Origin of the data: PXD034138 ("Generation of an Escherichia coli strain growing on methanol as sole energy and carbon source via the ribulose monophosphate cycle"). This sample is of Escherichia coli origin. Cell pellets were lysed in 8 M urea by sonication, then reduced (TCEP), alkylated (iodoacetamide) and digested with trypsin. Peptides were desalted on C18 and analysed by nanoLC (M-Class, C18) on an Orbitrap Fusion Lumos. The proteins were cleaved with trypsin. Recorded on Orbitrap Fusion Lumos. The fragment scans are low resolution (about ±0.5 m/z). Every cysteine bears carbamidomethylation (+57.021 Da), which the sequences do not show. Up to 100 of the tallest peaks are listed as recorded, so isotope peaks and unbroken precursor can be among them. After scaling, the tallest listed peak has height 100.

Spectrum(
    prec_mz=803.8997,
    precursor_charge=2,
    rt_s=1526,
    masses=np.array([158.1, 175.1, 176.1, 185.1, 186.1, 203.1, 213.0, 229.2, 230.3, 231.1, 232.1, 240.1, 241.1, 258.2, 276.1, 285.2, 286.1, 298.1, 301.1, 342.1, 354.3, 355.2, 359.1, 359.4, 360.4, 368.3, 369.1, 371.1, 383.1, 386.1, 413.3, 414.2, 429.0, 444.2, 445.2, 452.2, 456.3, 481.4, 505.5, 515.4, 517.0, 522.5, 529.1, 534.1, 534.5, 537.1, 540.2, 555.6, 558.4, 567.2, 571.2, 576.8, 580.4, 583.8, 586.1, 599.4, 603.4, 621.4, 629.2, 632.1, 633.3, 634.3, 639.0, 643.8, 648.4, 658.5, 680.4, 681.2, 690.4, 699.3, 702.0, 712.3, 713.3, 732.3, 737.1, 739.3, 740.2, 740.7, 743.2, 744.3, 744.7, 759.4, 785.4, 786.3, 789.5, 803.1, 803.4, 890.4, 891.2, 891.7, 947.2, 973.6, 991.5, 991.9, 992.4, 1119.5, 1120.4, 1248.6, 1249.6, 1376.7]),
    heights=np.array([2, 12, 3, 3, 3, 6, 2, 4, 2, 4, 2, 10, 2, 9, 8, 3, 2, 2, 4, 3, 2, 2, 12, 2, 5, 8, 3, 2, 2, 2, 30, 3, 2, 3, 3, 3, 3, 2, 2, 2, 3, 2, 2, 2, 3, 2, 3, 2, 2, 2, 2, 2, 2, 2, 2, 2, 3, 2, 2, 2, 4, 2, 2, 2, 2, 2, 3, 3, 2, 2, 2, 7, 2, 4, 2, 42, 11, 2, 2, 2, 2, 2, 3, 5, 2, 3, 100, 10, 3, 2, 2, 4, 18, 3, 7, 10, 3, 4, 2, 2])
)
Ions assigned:
175.1  y1 +R
276.1  y2 +T
633.3  y5 +VEE
732.3  y6 +V
890.4  y8 +SA
991.5  y9 +T
1119.5  y10 +K
1248.6  y11 +E
1376.7  y12 +Q
231.1  b2 +TE
359.1  b3 +Q
158.1  y1-NH3
258.2  y2-H2O
785.4  y7-H2O
213.0  b2-H2O
342.1  b3-NH3
699.3  b6-H2O
786.3  b7-H2O
203.1  a2
634.3  y5 13C
1120.4  y10 13C
1249.6  y11 13C
Candidate peptides:
#1 TEQEKTSAVVEETR [99%]
Elemental formula: C65H111N19O28
Calculated mass: 1605.7846 Da
Matched intensity: 25%
Measured neutral mass: 1605.785 Da